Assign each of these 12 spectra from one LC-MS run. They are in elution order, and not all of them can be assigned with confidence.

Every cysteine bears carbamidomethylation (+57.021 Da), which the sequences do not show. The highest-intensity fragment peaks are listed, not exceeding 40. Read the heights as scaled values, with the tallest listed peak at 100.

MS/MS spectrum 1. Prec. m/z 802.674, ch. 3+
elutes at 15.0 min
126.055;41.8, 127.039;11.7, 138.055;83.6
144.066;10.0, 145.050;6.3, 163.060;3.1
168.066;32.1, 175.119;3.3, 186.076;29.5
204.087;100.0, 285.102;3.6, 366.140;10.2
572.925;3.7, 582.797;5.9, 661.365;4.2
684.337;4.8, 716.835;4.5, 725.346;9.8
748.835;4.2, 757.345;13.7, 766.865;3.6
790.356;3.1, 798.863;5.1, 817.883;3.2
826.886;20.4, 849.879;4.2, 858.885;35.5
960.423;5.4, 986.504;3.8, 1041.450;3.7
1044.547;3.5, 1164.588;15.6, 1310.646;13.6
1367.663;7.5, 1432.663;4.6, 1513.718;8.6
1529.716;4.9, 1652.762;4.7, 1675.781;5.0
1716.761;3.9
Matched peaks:
y_1 175.119
y_6 661.365
y_9 986.504
b_2 285.102
HexNAc fragment oxonium 138.055
HexNAc fragment oxonium 144.066
HexNAc-2H2O oxonium 168.066
HexNAc-H2O oxonium 186.076
HexNAc oxonium 204.087
HexHexNAc oxonium 366.140
Y1(3+) 572.925
Y0(2+) 757.345
Y1(2+) 858.885
Y2(2+) 960.423
Y3(2+) 1041.450
Y1 1716.761
Sequence: HM(+15.99)N(+892.32)ETSHTQGSLR
P(correct): 90%
Modified residues: oxidation on M2 and an N-glycan of composition HexNAc2Hex3 on N3 | Elemental formula: C93H152N24O48S | Theoretical neutral mass: 2404.9912 Da | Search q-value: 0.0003 | Measured neutral mass: 2405.000 Da

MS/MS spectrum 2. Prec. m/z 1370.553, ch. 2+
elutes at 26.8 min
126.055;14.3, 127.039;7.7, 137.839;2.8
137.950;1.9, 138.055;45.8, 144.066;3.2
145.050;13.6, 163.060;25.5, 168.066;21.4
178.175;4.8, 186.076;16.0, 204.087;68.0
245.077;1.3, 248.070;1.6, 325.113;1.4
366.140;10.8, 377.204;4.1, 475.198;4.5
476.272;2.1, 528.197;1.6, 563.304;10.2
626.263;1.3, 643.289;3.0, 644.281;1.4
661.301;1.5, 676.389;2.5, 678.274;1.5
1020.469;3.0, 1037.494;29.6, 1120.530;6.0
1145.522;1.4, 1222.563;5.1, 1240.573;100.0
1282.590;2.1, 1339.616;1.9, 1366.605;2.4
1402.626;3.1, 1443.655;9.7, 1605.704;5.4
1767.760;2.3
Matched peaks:
y_3 377.204
y_4 476.272
y_5 563.304
y_6 676.389
b_2 248.070
b_4 475.198
b_6 661.301
b_6-H2O 643.289
HexNAc fragment oxonium 138.055
HexNAc fragment oxonium 144.066
HexNAc-2H2O oxonium 168.066
HexNAc-H2O oxonium 186.076
HexNAc oxonium 204.087
HexHexNAc oxonium 366.140
Hex2HexNAc oxonium 528.197
Y0 1037.494
Y1 1240.573
Y2 1443.655
Y3 1605.704
Y4 1767.760
Sequence: SCNISVTEK, glycosylated (about 1703 Da of glycan, composition uncertain)
P(correct): 90%
Measured neutral mass: 2739.091 Da

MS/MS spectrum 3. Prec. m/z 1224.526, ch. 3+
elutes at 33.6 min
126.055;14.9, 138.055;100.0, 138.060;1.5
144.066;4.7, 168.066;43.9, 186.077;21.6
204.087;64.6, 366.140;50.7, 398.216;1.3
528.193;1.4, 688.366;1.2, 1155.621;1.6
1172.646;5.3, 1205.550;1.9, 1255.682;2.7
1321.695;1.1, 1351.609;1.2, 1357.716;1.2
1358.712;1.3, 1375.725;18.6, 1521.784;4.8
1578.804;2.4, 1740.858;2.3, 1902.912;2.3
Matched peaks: -
Sequence: not identified
Measured neutral mass: 3670.556 Da

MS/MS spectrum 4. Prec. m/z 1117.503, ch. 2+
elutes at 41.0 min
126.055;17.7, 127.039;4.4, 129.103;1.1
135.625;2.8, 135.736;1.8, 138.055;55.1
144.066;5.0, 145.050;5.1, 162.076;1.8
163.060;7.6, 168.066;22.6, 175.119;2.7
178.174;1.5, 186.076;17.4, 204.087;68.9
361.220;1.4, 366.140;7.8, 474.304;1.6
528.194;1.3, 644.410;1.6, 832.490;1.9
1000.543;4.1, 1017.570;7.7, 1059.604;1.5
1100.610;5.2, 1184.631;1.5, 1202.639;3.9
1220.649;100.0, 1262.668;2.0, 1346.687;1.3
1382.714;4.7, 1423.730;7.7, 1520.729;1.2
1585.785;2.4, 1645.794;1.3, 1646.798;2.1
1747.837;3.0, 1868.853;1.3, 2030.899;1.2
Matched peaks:
y_1 175.119
y_3 361.220
y_4 474.304
y_6 644.410
y_8 832.490
HexNAc fragment oxonium 138.055
HexNAc fragment oxonium 144.066
HexNAc-2H2O oxonium 168.066
HexNAc-H2O oxonium 186.076
HexNAc oxonium 204.087
HexHexNAc oxonium 366.140
Hex2HexNAc oxonium 528.194
Y0 1017.570
Y1 1220.649
Y2 1423.730
Y3 1585.785
Y4 1747.837
Sequence: AN(+1216.42)STGILSVR
P(correct): 90%
Modified residues: an N-glycan of composition HexNAc2Hex5 on N2 | Elemental formula: C88H152N16O50 | Theoretical neutral mass: 2232.9843 Da | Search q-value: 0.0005 | Measured neutral mass: 2232.991 Da

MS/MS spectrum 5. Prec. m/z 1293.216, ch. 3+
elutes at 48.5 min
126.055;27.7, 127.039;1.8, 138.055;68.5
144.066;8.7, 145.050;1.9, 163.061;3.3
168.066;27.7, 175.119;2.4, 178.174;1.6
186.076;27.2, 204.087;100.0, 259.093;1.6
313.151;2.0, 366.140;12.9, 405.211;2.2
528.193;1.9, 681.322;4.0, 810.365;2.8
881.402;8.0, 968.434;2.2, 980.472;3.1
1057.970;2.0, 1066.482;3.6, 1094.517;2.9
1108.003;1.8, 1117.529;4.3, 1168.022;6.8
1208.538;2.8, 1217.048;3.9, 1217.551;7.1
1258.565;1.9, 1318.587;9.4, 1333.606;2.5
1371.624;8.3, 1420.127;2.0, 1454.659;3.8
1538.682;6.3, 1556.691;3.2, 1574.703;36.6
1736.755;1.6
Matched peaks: -
Sequence: not identified
Measured neutral mass: 3876.626 Da

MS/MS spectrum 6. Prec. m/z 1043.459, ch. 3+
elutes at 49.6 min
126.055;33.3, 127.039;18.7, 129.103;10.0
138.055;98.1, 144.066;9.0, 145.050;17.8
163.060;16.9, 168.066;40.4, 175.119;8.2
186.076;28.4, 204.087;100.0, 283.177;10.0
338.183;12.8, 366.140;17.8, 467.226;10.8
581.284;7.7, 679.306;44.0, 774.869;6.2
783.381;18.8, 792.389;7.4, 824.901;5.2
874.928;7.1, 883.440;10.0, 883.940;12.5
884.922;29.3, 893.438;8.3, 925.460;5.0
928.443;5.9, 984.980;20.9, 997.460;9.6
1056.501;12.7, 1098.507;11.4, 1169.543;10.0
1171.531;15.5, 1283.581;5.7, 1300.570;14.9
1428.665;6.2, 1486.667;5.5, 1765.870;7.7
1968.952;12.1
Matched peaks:
y_1 175.119
y_2 338.183
y_4 581.284
y_8 997.460
y_9 1098.507
y_10 1169.543
y_11 1283.581
y_14(2+) 783.381
y_14-NH3(2+) 774.869
HexNAc fragment oxonium 138.055
HexNAc fragment oxonium 144.066
HexNAc-2H2O oxonium 168.066
HexNAc-H2O oxonium 186.076
HexNAc oxonium 204.087
HexHexNAc oxonium 366.140
Y0(2+) 883.440
Y1(2+) 984.980
Y0 1765.870
Y1 1968.952
internal PGK 283.177
Y0(2+) M+1 883.940
Sequence: ISPGKN(+1362.48)ATGMEVGWYR
P(correct): 90%
Modified residues: an N-glycan of composition HexNAc2Hex5Fuc1 on N6 | Elemental formula: C130H206N24O62S | Theoretical neutral mass: 3127.3425 Da | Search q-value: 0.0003 | Measured neutral mass: 3127.355 Da

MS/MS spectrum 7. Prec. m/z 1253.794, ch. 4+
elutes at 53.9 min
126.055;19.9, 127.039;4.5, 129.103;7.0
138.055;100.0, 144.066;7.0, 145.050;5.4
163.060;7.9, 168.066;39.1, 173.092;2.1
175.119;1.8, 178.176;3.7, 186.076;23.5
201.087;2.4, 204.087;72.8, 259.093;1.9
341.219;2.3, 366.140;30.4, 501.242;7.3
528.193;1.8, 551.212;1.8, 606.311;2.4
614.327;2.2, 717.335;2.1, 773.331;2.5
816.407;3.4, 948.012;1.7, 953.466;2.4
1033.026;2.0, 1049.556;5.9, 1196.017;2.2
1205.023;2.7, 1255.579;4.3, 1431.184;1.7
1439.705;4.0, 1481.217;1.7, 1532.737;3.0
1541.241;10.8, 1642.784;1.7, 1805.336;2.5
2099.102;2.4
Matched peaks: -
Sequence: unknown
Measured neutral mass: 5011.147 Da

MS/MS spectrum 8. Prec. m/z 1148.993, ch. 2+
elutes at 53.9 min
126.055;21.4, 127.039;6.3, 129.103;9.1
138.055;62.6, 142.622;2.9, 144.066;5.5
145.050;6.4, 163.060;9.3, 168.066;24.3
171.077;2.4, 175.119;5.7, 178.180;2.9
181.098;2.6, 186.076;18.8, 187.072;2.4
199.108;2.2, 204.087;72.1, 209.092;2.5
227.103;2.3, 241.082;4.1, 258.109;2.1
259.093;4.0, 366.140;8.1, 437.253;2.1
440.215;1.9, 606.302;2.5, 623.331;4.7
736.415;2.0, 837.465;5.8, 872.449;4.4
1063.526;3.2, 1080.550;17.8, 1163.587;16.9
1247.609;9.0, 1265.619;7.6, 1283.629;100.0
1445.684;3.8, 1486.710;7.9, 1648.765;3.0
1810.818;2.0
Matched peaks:
y_1 175.119
y_3 437.253
y_4 623.331
y_5 736.415
y_6 837.465
y_4-NH3 606.302
b_4-H2O 440.215
HexNAc fragment oxonium 138.055
HexNAc fragment oxonium 144.066
HexNAc-2H2O oxonium 168.066
HexNAc-H2O oxonium 186.076
HexNAc oxonium 204.087
HexHexNAc oxonium 366.140
Y0 1080.550
Y1 1283.629
Y2 1486.710
Y3 1648.765
Y4 1810.818
Sequence: N(+1216.42)ETIWYVR
P(correct): 90%
Modified residues: an N-glycan of composition HexNAc2Hex5 on N1 | Elemental formula: C96H149N15O49 | Theoretical neutral mass: 2295.9629 Da | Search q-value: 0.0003 | Measured neutral mass: 2295.971 Da

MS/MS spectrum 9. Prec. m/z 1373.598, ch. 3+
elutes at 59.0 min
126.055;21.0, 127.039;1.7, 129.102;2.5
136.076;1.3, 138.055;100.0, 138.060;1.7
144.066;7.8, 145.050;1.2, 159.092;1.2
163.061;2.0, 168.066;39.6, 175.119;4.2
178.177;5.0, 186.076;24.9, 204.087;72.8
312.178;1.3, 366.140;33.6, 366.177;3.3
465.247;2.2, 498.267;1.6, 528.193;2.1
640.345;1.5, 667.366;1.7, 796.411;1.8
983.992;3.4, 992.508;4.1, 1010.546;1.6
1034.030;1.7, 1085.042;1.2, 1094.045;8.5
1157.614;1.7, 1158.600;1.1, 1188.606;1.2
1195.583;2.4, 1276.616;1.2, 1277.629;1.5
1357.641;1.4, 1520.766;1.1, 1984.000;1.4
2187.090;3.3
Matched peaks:
y_1 175.119
y_2 312.178
y_5 667.366
y_6 796.411
y_8 1010.546
y_9 1157.614
b_3 366.177
b_4 465.247
b_10 1188.606
HexNAc fragment oxonium 138.055
HexNAc fragment oxonium 144.066
HexNAc-2H2O oxonium 168.066
HexNAc-H2O oxonium 186.076
HexNAc oxonium 204.087
HexHexNAc oxonium 366.140
Hex2HexNAc oxonium 528.193
Y1(2+) 1094.045
Y2(2+) 1195.583
Y3(2+) 1276.616
Y4(2+) 1357.641
Y0 1984.000
Y1 2187.090
Sequence: VEHVTFNFTLENQIHR carrying about 2134 Da of N-glycan of unsettled composition, taking the precursor as the M+1 isotope peak
P(correct): 90%
Measured neutral mass: 4117.772 Da

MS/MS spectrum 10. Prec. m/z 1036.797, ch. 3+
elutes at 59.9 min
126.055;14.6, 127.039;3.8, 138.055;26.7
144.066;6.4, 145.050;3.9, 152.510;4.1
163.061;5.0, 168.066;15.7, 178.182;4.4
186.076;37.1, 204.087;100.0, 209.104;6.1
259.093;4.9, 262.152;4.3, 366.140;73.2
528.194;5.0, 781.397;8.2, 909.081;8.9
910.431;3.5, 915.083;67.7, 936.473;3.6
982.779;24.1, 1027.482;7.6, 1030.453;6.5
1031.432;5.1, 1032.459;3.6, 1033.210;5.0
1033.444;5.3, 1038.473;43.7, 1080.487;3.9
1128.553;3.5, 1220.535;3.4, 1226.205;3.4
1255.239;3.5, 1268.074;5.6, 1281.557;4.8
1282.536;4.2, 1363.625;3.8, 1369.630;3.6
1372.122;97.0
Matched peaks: -
Sequence: none found
Measured neutral mass: 3107.369 Da

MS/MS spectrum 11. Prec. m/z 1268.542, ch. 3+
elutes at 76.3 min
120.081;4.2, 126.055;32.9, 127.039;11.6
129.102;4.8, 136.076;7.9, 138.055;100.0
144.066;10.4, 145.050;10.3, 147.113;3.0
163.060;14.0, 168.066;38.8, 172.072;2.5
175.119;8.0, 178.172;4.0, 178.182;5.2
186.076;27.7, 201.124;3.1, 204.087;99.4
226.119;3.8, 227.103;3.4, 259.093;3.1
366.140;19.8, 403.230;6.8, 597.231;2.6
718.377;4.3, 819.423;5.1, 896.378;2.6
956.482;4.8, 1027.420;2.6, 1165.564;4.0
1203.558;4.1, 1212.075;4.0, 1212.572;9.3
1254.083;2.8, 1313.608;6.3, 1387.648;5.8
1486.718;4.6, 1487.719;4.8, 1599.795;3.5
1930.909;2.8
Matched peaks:
y_1 175.119
y_3 403.230
y_6 718.377
y_7 819.423
y_8 956.482
b_2 172.072
b_5 597.231
b_8 896.378
b_9 1027.420
HexNAc fragment oxonium 138.055
HexNAc fragment oxonium 144.066
HexNAc-2H2O oxonium 168.066
HexNAc-H2O oxonium 186.076
HexNAc oxonium 204.087
HexHexNAc oxonium 366.140
Y0(2+) 1212.075
Y1(2+) 1313.608
internal SL 201.124
imm. F 120.081
imm. Y 136.076
Y0(2+) M+1 1212.572
Sequence: GNYDFVEAMIVNN(+1378.48)HTSLDVER selected as M+2
P(correct): 90%
Modified residues: an N-glycan of composition HexNAc2Hex6 on N13 | Elemental formula: C156H245N31O76S | Theoretical neutral mass: 3800.5980 Da | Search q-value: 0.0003 | From protein: Neutral cholesterol ester hydrolase 1 (Nceh1, Q8BLF1) | Measured neutral mass: 3802.604 Da (M+2 peak)

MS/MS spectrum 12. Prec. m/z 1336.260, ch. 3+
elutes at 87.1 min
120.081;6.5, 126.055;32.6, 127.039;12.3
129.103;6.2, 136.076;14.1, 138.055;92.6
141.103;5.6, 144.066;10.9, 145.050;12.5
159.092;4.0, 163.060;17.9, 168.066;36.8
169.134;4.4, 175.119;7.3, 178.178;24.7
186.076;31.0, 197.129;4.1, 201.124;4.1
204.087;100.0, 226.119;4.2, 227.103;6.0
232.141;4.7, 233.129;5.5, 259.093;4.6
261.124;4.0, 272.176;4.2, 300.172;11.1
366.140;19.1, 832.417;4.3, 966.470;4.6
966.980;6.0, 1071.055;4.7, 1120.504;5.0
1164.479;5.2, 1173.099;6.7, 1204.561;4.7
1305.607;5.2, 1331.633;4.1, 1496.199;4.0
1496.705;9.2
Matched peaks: -
Sequence: no confident match
Measured neutral mass: 4005.758 Da

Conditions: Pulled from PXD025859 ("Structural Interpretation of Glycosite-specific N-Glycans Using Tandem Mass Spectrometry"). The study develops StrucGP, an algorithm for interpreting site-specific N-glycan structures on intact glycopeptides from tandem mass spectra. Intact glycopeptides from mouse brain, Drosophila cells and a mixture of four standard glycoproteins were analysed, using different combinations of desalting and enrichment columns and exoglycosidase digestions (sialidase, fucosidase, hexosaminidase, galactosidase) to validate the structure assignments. Conditions of this sample: organism: Mus musculus; material: brain; treatment: sialidase. Digestion was done with trypsin. The instrument in this experiment was Orbitrap Fusion Lumos; ions were fragmented by HCD.